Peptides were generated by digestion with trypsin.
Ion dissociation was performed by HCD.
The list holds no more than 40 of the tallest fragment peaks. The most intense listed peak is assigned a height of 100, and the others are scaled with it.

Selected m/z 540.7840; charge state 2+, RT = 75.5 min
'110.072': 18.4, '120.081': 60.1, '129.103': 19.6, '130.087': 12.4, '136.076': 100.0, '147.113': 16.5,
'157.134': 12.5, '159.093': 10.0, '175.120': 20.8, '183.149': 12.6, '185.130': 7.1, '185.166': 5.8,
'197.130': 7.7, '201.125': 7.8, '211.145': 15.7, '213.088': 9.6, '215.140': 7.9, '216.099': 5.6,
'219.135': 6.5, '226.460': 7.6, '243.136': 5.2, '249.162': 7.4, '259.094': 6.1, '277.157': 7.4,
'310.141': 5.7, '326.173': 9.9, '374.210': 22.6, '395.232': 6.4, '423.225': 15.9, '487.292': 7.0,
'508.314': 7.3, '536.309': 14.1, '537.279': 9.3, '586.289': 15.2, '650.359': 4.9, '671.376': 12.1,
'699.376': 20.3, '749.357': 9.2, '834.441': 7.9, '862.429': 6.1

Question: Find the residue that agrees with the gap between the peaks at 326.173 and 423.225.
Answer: The step is 97.052; proline (P) has residue mass 97.053 and matches it.

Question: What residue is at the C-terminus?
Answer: Serine (S)

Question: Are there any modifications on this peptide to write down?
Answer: The answer is no.

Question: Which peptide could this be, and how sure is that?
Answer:
* LPDPLYYIS, 0.99

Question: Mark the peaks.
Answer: y2 at 219.135; b2 at 211.145; b3 at 326.173; b4 at 423.225; b5 at 536.309; b6 at 699.376; b7 at 862.429; y2-H2O at 201.125; a2 at 183.149; a4 at 395.232; a5 at 508.314; a6 at 671.376; a7 at 834.441; internal PDP at 310.141; internal PLY at 374.210; internal PDPLY at 586.289; internal PLYYI at 650.359; internal PDPLYY at 749.357; immonium Y at 136.076

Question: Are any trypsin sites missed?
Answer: There are none.

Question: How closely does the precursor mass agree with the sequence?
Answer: Theoretical m/z = 540.7842, thus error = -0.4 ppm.